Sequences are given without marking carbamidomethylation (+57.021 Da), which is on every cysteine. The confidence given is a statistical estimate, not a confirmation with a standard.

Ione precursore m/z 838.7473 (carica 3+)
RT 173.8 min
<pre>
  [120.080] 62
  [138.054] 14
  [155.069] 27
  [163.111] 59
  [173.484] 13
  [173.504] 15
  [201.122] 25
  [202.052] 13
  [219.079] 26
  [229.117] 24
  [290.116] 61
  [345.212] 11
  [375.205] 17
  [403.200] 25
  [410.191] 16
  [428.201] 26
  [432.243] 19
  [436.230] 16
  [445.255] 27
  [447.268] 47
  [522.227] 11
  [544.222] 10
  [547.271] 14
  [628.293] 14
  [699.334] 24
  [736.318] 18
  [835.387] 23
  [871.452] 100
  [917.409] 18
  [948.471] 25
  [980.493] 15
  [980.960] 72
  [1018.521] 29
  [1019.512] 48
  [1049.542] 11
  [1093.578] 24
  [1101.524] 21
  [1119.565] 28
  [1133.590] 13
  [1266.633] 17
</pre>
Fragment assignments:
120.080 Imm-F
219.079 b2
290.116 b3
345.212 y3
375.205 a4
403.200 b4
432.243 y4
436.230 y8²⁺
547.271 y5
871.452 y8
917.409 b10
1018.521 y9
1101.524 b12
1119.565 y10
1266.633 y11
Possible sequences: {"AM(ox)ALPSSGEGLAFFTFPNIDSPTK": "99%"}
Theoretical neutral mass: 2513.2148 Da
Mass error: +2.1 ppm
Bonds covered: 12 of 23
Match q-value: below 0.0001
Protein match: Heme oxygenase 1 (Hmox1, P14901)
Another precursor seems to contribute: DLADELALVDVMEDK/2 at m/z 838.41, with b2 229.117, b5 544.222, y6 736.318, y7 835.387, y8 948.471, y9 1019.512

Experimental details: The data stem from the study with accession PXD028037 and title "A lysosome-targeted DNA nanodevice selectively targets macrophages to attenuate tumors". Sample: Mus musculus. Peptides were generated by digestion with trypsin. The fragmentation method was HCD, and the measurements were made on Orbitrap Fusion Lumos.